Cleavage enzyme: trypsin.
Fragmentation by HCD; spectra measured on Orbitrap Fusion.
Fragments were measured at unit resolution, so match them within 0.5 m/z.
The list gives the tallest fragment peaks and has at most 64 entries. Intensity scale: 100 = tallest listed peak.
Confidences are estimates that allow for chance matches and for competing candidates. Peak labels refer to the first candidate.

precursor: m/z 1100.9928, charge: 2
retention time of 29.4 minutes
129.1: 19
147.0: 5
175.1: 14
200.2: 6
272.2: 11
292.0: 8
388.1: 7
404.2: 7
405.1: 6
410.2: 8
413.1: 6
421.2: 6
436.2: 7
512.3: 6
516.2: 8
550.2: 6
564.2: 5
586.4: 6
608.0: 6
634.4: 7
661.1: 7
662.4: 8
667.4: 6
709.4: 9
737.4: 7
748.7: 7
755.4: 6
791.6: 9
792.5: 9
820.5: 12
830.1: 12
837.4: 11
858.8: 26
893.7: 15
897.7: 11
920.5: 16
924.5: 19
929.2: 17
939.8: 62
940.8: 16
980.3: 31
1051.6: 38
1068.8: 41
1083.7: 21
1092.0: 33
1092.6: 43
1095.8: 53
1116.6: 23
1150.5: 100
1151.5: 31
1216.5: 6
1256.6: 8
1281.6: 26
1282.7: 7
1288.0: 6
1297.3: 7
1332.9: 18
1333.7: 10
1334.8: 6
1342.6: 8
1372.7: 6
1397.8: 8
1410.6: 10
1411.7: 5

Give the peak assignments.
- y1, 175.1
- y3, 436.2
- y6, 709.4
- y8, 837.4
- y9, 924.5
- y11, 1150.5
- y12, 1281.6
- y13, 1410.6
- y17++, 980.3
- b5, 662.4
- b6, 791.6
- b7, 920.5
- b8, 1051.6
- y2-NH3, 272.2
- b3-NH3, 388.1
- b4-NH3, 516.2
- p-H2O++, 1092.0
- y11 M+1, 1151.5
- y12 M+1, 1282.7
- y13 M+1, 1411.7

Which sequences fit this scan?
KIYQEEEMPESGAGSEFNR [confident, 99%]

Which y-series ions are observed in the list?
y1, y3, y6, y8, y9, y11, y12, y13 and y17.

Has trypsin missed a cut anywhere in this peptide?
1 (after K1).